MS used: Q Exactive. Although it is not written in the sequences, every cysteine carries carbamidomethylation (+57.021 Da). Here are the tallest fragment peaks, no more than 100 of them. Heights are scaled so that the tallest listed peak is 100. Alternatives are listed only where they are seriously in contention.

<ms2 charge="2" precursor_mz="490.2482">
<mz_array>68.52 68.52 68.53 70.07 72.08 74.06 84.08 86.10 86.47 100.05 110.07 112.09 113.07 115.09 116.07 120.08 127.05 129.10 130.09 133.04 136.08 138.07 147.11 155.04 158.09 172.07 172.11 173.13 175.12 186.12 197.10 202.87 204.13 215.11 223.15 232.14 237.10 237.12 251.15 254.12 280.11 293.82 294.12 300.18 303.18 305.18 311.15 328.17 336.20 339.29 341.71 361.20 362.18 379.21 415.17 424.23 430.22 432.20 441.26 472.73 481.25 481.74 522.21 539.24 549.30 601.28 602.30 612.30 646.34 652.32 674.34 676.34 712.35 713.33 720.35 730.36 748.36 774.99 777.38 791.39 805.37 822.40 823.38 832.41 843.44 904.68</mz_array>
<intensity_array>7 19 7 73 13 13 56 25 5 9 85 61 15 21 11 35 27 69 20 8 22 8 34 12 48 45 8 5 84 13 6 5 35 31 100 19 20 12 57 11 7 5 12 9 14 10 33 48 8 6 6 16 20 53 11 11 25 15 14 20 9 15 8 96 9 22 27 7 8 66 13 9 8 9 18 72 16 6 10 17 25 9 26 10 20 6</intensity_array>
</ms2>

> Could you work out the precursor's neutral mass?
The calculation (m/z − 1.00728) × 2 returns 978.482 Da.

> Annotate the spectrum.
  175.12 y1 +R
  232.14 y2 +G
  379.21 y3 +F
  539.24 y4 +C
  652.32 y5 +I
  172.07 b2 +GN
  328.17 b3 +R
  441.26 b4 +I
  601.28 b5 +C
  748.36 b6 +F
  805.37 b7 +G
  158.09 y1-17
  215.11 y2-17
  361.20 y3-18
  362.18 y3-17
  522.21 y4-17
  791.39 y6-17
  155.04 b2-17
  311.15 b3-17
  424.23 b4-17
  300.18 a3
  720.35 a6
  777.38 a7
  481.25 precursor-18^2
  481.74 precursor-17^2
  430.22 RIC internal
  86.10 imm(L/I)
  112.09 imm(R-17)
  120.08 imm(F)
  133.04 imm(C(cam))

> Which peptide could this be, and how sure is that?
{"GNRICFGR": "secure, 99%"}

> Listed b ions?
b2, b3, b4, b5, b6 and b7.

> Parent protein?
Large ribosomal subunit protein uL16c (rpl16, P56793), residues 24 to 31.

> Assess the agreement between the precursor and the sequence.
m/z (calc) = 490.2482; error = +0.1 ppm.

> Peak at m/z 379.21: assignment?
Ion y3 is the peak at m/z 379.21: the last 3 residues (FGR), charge 1+.